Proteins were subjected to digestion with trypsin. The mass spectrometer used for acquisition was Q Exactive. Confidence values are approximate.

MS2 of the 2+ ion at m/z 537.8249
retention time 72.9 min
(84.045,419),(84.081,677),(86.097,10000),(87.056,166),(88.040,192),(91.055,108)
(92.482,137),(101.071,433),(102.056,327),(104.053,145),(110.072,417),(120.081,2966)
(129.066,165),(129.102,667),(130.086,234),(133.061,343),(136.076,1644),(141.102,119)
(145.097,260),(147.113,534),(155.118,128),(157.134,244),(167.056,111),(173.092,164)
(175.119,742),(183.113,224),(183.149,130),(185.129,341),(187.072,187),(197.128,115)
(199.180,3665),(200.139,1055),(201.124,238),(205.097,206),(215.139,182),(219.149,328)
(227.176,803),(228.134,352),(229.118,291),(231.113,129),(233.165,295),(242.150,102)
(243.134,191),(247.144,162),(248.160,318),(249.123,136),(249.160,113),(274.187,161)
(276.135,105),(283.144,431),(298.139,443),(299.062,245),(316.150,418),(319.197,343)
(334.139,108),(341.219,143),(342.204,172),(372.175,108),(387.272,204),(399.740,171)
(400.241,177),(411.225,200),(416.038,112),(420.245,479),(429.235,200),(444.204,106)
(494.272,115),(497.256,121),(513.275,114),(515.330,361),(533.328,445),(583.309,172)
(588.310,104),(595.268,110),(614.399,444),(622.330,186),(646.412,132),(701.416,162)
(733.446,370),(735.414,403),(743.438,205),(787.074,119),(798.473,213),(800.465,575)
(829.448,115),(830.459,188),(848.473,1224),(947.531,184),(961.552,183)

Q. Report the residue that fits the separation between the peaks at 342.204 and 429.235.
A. A difference of 87.031 is observed; it matches serine (S), residue mass 87.032.

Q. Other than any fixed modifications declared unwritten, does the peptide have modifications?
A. No modification to report.

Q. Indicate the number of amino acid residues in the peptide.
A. A total of 10 residues.

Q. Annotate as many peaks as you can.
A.
| m/z | ion |
|---|---|
| 84.081 | immonium K-NH3 |
| 86.097 | immonium L/I |
| 88.040 | immonium D |
| 129.102 | y1-H2O+ |
| 130.086 | y1-NH3+ |
| 145.097 | internal-TA-CO |
| 147.113 | y1+ |
| 173.092 | internal-TA |
| 183.113 | internal-SI-H2O |
| 197.128 | internal-LT-H2O |
| 199.180 | a2+ |
| 201.124 | internal-SI |
| 215.139 | internal-LT |
| 227.176 | b2+ |
| 229.118 | internal-ID |
| 248.160 | y2+ |
| 298.139 | internal-IDS-H2O |
| 316.150 | internal-IDS |
| 319.197 | y3+ |
| 342.204 | b3+ |
| 411.225 | b4-H2O+ |
| 420.245 | y4+ |
| 429.235 | b4+ |
| 533.328 | y5+ |
| 646.412 | y6+ |
| 733.446 | y7+ |
| 830.459 | y8-H2O+ |
| 848.473 | y8+ |
| 961.552 | y9+ |

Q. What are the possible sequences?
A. IIDSILTATK (99%)

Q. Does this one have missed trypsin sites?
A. No missed cleavages.

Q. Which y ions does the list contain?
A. y1, y2, y3, y4, y5, y6, y7, y8 and y9.